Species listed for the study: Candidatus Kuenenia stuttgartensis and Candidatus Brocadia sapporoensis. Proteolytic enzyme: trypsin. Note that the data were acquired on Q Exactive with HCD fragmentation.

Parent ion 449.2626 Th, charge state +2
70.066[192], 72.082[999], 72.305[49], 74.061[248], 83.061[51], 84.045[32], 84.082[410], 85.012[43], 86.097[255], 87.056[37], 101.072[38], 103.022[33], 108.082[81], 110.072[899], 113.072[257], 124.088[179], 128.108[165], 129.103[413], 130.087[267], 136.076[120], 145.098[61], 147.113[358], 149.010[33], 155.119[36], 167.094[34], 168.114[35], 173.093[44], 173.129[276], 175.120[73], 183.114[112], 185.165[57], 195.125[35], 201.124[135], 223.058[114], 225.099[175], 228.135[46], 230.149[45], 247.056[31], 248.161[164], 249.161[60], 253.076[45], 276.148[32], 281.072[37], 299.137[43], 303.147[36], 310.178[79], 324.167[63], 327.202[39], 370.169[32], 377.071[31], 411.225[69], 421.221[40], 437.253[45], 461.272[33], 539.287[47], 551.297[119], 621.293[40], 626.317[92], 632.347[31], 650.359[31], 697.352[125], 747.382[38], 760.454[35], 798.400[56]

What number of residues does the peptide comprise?
8 residues.

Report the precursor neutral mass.
Evaluating 2 × (m/z − 1.00728) gives 896.511 Da.

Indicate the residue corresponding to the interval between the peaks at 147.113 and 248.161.
They sit 101.048 apart, and that matches threonine (T) (residue mass 101.048).

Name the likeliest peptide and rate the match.
1. HSVINVTK [0.99]

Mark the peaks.
- 72.08: immonium V
- 74.06: immonium T
- 84.08: immonium K-NH3
- 86.10: immonium L/I
- 87.06: immonium N
- 110.07: immonium H
- 129.10: y1-H2O
- 130.09: y1-NH3
- 147.11: y1
- 173.13: internal VT-CO
- 183.11: internal VT-H2O
- 201.12: internal VT
- 225.10: b2
- 228.14: internal IN
- 230.15: y2-H2O
- 248.16: y2
- 276.15: b5²⁺
- 324.17: b3
- 327.20: internal VIN
- 437.25: b4
- 461.27: y4
- 551.30: b5
- 632.35: b6-H2O
- 650.36: b6
- 760.45: y7

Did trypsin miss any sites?
No.

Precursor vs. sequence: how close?
The calculated m/z equals 449.2613; accordingly, the error equals +3.0 ppm.

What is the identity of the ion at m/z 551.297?
The peak at m/z 551.297 comes from b5, that is, the first 5 residues (HSVIN), charge 1+.